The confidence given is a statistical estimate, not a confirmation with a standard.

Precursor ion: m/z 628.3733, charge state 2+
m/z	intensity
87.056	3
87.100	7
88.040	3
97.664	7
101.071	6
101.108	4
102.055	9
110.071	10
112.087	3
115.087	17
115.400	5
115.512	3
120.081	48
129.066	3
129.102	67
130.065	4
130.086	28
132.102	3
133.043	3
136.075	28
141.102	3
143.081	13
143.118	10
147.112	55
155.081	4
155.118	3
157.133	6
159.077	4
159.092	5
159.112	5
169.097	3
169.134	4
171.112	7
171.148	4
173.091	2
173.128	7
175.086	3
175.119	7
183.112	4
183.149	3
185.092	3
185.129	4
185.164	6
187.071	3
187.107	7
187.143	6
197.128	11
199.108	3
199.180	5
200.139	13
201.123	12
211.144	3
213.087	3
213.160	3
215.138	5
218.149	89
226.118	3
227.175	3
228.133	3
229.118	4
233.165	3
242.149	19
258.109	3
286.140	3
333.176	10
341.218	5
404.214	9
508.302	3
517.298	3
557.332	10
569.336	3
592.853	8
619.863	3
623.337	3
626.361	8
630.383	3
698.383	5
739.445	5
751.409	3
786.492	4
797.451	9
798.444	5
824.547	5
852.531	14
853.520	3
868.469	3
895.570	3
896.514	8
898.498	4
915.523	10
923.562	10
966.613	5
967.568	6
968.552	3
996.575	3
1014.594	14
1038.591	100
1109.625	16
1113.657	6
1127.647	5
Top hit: AAVVERLLADAK
Conf.: almost certain, 99%
Modifications: none
Elemental formula: C55H98N16O17
Monoisotopic mass: 1254.7296 Da
Error: +2.0 ppm
Explained intensity: 67%
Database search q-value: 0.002
Peptide ends: one end was not made by the enzyme
Stretches of unproven order: none
Peaks accounted for:
ion	m/z
y1	147.112
y2	218.149
y3	333.176
y4	404.214
y5	517.298
y6	630.383
y7	786.492
y8	915.523
y9	1014.594
y10	1113.657
y10++	557.332
y11++	592.853
b2	143.081
b3	242.149
b4	341.218
b6	626.361
b7	739.445
b8	852.531
b9	923.562
b10	1038.591
b11	1109.625
y1-H2O	129.102
y1-NH3	130.086
y2-H2O	200.139
y2-NH3	201.123
y8-NH3	898.498
y9-H2O	996.575
a2	115.087
a9	895.570
p-NH3++	619.863
int AV-CO	143.118
int LA-CO	157.133
int AD-CO	159.077
int AV	171.112
int LA	185.129
int AD	187.071
int LL-CO	199.180
int LL	227.175
int VE	229.118
int ADA	258.109
Imm-D	88.040
Imm-K	101.108
Imm-E	102.055
Imm-R-NH3	112.087

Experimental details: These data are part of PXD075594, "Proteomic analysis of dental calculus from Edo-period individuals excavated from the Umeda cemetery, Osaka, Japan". Conditions of this sample: organism: Homo sapiens; material: dental calculus (archaeological). Digestion protease: trypsin. Spectra were acquired by HCD fragmentation; the instrument was Q Exactive Plus.